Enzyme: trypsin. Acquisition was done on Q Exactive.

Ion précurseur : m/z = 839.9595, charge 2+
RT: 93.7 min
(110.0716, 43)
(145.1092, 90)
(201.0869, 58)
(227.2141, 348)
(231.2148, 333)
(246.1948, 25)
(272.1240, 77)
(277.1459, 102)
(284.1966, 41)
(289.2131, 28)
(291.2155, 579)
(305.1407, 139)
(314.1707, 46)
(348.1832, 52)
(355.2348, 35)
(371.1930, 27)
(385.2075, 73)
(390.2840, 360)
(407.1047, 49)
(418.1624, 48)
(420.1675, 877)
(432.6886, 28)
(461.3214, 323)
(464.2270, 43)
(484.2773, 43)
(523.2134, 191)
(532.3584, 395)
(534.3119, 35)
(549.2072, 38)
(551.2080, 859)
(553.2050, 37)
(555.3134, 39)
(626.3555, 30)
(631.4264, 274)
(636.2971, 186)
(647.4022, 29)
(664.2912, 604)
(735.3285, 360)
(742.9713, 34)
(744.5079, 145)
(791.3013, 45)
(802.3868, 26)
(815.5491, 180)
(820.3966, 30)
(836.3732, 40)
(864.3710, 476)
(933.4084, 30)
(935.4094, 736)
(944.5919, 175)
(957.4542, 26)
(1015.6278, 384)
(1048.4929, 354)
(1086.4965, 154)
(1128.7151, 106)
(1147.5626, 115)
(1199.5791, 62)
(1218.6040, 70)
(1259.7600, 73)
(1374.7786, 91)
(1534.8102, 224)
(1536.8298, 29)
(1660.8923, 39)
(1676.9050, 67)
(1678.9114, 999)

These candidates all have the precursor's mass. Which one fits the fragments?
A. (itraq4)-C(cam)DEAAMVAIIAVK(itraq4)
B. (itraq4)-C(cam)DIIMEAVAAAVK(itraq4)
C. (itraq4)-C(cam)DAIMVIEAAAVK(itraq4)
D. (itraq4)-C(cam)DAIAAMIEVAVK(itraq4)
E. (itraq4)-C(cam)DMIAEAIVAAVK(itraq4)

Answer: E
The b and y ion matches total 9 for A, 10 for B, 12 for C, 8 for D and 22 for E.

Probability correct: 99%
Assigned peaks:
145.1092 whole tag
201.0869 internal-AE
272.1240 internal-AEA
277.1459 a_1
284.1966 internal-AIV
291.2155 y_1
305.1407 b_1
314.1707 internal-IAE
355.2348 internal-AIVA
385.2075 internal-IAEA
390.2840 y_2
420.1675 b_2
461.3214 y_3
523.2134 a_3
532.3584 y_4
551.2080 b_3
631.4264 y_5
636.2971 a_4
664.2912 b_4
735.3285 b_5
744.5079 y_6
815.5491 y_7
836.3732 a_6
864.3710 b_6
935.4094 b_7
944.5919 y_8
1015.6278 y_9
1048.4929 b_8
1128.7151 y_10
1147.5626 b_9
1218.6040 b_10
1259.7600 y_11
1374.7786 y_12
1678.9114 prec